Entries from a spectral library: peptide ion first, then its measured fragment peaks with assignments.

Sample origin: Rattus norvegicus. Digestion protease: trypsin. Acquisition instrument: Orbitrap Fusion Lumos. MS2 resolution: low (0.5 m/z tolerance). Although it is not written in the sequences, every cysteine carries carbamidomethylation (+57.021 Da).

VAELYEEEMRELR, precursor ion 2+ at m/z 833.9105
288.23[40](y2+) 417.37[11](y3+) 481.96[10](y7++) 571.87[13]
684.59[80](y10++) 685.40[15] 687.46[12](y5-NH3+ or b6-H2O+) 704.45[29](y5+)
705.52[15] 742.38[18] 742.99[15] 748.87[9]
749.52[13] 777.38[12] 782.03[10] 784.90[13]
790.59[27] 791.65[17] 795.51[9] 797.37[10]
798.36[15] 802.04[11] 803.23[14] 804.11[10]
804.84[10] 806.10[14] 808.14[21] 812.53[27]
814.05[16] 815.23[11] 815.87[14] 816.62[55]
817.58[16] 818.52[12] 819.81[9] 825.16[35](parent-H2O++)
826.07[17] 872.00[8] 942.35[9] 945.53[24](b8-H2O+ or y7-NH3+)
962.49[14](y7+) 963.56[12] 990.08[10] 992.22[9]
1031.57[12] 1074.63[30] 1075.72[18] 1105.80[9]
1142.65[11] 1187.34[9] 1194.62[9] 1237.69[26]
1238.71[17] 1239.65[10] 1250.66[10](b10+) 1251.67[9](b10+ iso1)
1351.77[15] 1352.76[10] 1379.71[100](b11+) 1380.72[58](b11+ iso1)
1381.72[30] 1492.89[31](b12+) 1493.80[20](b12+ iso1) 1494.78[11]
Reliability: confident

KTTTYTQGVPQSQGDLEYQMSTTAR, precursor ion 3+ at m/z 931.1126
448.29[3](y4+) 535.40[8](y5+) 666.41[8](y6+) 702.12[3]
794.43[12](y7+) 795.42[4](y7+ iso1) 796.78[3] 824.46[5](b7+)
844.66[4] 853.65[7] 854.65[3] 856.62[4]
858.61[4] 867.63[5] 874.91[4] 882.64[8]
886.69[4] 887.52[5] 889.16[4] 892.65[4]
893.85[4] 895.79[6] 897.72[6] 898.56[8]
899.41[6] 900.06[5] 902.71[4] 903.92[4]
906.74[100](y16++) 907.63[42] 908.91[6] 909.90[5]
910.66[5] 912.07[5] 913.47[18] 914.46[5]
918.17[8](b17++) 919.19[7] 920.05[6] 957.54[14](y8+)
958.49[6](y8+ iso1) 980.59[54](b9+) 981.58[29](b9+ iso1) 982.64[9]
984.83[5] 990.71[3] 1000.00[4] 1003.41[4]
1017.68[4] 1064.19[6] 1086.52[9](y9+) 1087.56[6](y9+ iso1)
1099.16[7](y20++) 1099.96[4] 1120.35[5] 1129.22[6](b20++)
1130.19[5] 1173.14[5] 1199.62[5](y10+) 1205.65[6](b11+)
1224.00[4] 1371.68[6](y12+) 1372.69[4](y12+ iso1) 1479.70[5]
Reliability: confident